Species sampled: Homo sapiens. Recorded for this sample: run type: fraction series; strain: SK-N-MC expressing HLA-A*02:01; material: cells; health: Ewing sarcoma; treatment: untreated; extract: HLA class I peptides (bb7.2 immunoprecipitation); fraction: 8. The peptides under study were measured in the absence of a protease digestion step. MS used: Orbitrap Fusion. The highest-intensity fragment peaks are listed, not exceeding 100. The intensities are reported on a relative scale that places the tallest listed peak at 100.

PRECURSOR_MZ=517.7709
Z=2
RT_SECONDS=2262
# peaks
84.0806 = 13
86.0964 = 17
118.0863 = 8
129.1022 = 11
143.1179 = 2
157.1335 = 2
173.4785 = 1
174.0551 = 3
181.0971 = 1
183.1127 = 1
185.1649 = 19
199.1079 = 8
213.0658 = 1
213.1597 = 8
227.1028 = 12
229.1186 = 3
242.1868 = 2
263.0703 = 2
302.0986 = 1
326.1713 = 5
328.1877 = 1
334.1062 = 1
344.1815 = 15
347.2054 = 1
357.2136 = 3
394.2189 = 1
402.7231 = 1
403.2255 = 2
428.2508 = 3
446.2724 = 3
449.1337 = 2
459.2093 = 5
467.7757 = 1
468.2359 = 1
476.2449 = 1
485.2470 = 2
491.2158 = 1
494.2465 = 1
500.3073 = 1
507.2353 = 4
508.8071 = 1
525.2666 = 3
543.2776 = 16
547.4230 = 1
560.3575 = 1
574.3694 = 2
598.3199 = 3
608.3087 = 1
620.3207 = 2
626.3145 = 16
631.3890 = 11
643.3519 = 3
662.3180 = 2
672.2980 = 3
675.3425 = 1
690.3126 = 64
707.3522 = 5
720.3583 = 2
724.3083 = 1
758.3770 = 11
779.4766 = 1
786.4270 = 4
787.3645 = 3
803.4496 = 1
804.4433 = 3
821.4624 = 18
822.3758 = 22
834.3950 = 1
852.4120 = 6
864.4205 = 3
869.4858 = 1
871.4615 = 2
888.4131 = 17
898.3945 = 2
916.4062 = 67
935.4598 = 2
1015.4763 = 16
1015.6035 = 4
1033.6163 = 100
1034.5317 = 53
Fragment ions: 507.2353 [y4+], 620.3207 [y5+], 707.3522 [y6+], 822.3758 [y7+], 935.4598 [y8+], 468.2359 [y8++], 213.1597 [b2+], 328.1877 [b3+], 869.4858 [b8+], 643.3519 [y6-CH4SO+], 758.3770 [y7-CH4SO+], 871.4615 [y8-CH4SO+], 185.1649 [a2+], 1034.5317 [precursor+], 86.0964 [imm. L/I]
Best hit: VLDSLNARM(ox) (firm)
Theoretical neutral mass: 1033.5226 Da | Residues whose order the peaks leave open: N6-R8
Another precursor seems to contribute: KLDADM(ox)PEV (2+), giving 118.0863 [y1+], 242.1868 [b2+], 344.1815 [y3+], 357.2136 [b3+], 428.2508 [b4+], 491.2158 [y4+], 543.2776 [b5+], 690.3126 [b6+], 787.3645 [b7+], 916.4062 [b8+]